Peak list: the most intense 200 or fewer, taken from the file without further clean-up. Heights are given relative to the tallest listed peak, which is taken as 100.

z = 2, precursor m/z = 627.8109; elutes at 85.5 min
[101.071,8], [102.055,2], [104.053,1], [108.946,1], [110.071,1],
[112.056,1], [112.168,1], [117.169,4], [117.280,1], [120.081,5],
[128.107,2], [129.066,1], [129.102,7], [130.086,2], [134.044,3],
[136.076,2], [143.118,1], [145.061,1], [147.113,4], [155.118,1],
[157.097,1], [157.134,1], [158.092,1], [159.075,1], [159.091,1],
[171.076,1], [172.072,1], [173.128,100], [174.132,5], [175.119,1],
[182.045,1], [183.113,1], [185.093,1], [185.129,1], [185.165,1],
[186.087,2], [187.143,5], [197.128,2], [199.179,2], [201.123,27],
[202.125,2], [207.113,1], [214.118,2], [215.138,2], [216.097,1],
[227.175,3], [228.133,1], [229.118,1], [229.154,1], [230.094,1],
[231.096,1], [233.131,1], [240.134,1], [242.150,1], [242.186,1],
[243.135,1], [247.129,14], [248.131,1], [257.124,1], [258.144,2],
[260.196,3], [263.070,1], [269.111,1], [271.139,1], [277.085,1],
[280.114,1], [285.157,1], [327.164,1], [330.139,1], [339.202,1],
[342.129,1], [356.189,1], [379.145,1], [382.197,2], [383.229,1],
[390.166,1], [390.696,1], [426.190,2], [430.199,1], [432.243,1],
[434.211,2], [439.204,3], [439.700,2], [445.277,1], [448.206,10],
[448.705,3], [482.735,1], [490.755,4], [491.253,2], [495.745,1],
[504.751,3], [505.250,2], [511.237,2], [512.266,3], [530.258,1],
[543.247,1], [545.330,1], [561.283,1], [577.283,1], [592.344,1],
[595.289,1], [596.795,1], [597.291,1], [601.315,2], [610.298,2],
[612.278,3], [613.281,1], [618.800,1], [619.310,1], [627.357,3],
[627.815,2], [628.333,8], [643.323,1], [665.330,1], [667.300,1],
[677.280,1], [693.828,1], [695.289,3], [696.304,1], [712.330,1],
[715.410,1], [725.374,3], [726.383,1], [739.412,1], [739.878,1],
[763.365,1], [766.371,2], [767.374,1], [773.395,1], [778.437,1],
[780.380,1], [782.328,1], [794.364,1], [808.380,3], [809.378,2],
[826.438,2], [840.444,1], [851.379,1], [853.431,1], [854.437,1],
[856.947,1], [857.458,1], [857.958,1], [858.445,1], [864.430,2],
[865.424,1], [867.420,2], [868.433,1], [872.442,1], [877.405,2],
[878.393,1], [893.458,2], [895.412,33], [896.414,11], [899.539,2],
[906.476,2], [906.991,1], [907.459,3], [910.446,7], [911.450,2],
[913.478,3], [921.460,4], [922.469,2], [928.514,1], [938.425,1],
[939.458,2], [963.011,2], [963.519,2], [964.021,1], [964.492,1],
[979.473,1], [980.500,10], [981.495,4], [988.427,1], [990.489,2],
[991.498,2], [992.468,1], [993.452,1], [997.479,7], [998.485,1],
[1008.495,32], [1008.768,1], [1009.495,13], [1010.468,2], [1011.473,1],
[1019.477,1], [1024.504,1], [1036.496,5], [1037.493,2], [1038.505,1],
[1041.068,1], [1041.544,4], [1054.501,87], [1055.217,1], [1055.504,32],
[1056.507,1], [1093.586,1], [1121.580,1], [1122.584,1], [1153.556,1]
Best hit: TVGSGQITEILD plus a sodium ion in place of a proton (+21.982 Da), site not determined
How sure: fairly high
Next best: none in contention
Taxon: Bacteroides intestinalis
Marked peaks: a(2) (173.128), y(10) (1054.501), b(9) (895.412), y(10) iso1 (1055.504), b(10) (1008.495), b(2) (201.123), y(2) (247.129), b(10) iso1 (1009.495), b(9) iso1 (896.414), a(10) (980.500), imm(Q) (101.071), y(9) (997.479), y(8) (910.446), internal-VG-CO (129.102), a(2) iso1 (174.132), internal-IT-CO (187.143), y(10)-H2O (1036.496), a(10) iso1 (981.495), y(1) (134.044), y(5) (612.278), y(6) (725.374), internal-IL (227.175), internal-IL-CO (199.179), y(10)-H2O iso1 (1037.493), b(3) (258.144), y(4) (511.237), precursor^2+ (627.815), internal-IT (215.138), internal-GQ (186.087), internal-IT-H2O (197.128), a(9) (867.420), y(8) iso1 (911.450), b(9)-H2O (877.405), b(10)-H2O iso1 (991.498), b(2) iso1 (202.125), b(10)-H2O (990.489), b(11) (1121.580), a(11) (1093.586), internal-GS (145.061), y(9) iso1 (998.485), y(7) (853.431), y(2) iso1 (248.131), b(3)-H2O (240.134), b(9)-NH3 (878.393), y(10) iso2 (1056.507), internal-VG (157.097), y(6) iso1 (726.383), y(2)-H2O (229.118), y(5) iso1 (613.281), internal-GSGQ (330.139), y(10)-H2O iso2 (1038.505), internal-QI (242.150), b(2)-H2O (183.113), b(11) iso1 (1122.584), b(4)-H2O (327.164), y(9)-H2O (979.473), y(7) iso1 (854.437), b(6) (530.258), internal-GQ-CO (158.092)

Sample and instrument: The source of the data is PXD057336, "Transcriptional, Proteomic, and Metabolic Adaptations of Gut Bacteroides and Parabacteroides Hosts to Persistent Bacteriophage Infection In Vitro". Protease for the digest: trypsin. Fragmentation was carried out by HCD, with Orbitrap Exploris 480 as the instrument.